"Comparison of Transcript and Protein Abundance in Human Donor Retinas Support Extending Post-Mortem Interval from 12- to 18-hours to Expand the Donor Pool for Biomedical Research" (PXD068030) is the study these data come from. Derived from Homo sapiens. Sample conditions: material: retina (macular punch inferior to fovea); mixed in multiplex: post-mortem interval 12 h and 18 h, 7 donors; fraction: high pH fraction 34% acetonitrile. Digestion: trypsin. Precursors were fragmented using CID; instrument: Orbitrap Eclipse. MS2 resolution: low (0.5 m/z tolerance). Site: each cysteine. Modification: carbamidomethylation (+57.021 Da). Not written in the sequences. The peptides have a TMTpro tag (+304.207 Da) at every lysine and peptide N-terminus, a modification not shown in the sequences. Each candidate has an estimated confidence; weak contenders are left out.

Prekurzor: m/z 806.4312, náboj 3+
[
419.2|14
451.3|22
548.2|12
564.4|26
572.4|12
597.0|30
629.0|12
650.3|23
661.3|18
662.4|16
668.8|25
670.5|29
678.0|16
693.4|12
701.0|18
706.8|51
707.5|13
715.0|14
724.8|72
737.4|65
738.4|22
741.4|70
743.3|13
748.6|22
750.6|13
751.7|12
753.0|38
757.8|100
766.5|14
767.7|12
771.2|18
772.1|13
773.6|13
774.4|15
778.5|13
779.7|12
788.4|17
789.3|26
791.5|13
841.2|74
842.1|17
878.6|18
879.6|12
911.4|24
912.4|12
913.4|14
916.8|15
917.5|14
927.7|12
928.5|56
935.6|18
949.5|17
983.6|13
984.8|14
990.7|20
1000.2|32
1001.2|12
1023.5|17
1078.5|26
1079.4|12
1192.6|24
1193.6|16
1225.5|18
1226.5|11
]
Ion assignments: 419.2 is y3 +PFR, 661.3 is y5 +LE, 774.4 is y6 +L, 911.4 is y7 +H, 1192.6 is y10 +PLA, 597.0 is y10^2, 670.5 is y11^2 +F, 841.2 is y14^2 +PDE, 737.4 is b4, 949.5 is b6 +PD, 1078.5 is b7 +E, 1225.5 is b8 +F, 935.6 is b14^2, 1000.2 is b15^2 +E, 548.2 is y4 or y9^2, 738.4 is b4+i, 912.4 is y7+i, 1079.4 is b7+i, 1193.6 is y10+i, 1226.5 is b8+i
Best match: LFGDPDEFPLAHLLEPFR, probability 98%
Modified residues: only the fixed ones
Mass error: -1.4 ppm
Backbone bonds with an ion: 9 of 17
Source protein: Programmed cell death protein 7 (PDCD7, Q8N8D1)
Organism: Homo sapiens
Neutral mass: 2416.272 Da
Residues the ladder does not order: L1-D4, P5-D6, P9-A11, P16-R18